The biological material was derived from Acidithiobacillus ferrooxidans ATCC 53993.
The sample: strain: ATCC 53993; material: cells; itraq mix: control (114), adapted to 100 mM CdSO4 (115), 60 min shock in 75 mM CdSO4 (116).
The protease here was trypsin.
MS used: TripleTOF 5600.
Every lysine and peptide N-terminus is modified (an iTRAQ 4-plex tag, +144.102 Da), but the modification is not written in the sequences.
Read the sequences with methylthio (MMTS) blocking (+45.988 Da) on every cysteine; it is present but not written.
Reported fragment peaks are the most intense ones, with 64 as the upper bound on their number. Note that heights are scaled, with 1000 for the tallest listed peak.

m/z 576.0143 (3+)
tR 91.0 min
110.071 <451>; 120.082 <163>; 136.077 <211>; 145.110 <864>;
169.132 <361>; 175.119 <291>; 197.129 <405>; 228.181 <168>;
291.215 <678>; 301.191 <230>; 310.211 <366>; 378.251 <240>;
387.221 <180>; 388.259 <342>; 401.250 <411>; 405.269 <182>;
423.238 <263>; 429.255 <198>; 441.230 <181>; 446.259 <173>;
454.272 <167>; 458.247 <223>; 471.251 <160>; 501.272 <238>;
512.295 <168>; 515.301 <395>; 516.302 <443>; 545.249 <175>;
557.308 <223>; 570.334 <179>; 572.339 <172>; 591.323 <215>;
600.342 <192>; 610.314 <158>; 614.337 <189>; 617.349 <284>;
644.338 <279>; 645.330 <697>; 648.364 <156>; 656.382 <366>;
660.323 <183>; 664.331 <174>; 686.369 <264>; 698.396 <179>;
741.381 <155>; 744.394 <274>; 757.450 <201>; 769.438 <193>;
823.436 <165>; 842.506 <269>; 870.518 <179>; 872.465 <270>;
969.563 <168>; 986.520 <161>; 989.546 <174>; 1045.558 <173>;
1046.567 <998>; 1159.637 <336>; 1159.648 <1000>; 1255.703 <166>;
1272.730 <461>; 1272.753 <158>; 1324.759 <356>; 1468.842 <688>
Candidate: IPVILGAKNEVER
Assignment confidence: 99%
Error: -10.5 ppm
Matched intensity: 29%
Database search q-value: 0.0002
Protein match: Fructose-1,6-bisphosphatase class 1 (fbp, B5ELA6)
Location: 315-327
Neutral mass: 1725.021 Da
Stretches of unproven order: P2-V3, A7-E12
Ion assignments: 175.119 [y1 +R], 989.546 [y7], 1046.567 [y8 +G], 1159.648 [y9 +L], 1272.730 [y10 +I], 1468.842 [y12 +PV], 1255.703 [y10-NH3], 310.211 [internal PVI], 515.301 [internal GAKN], 145.110 [cleaved tag]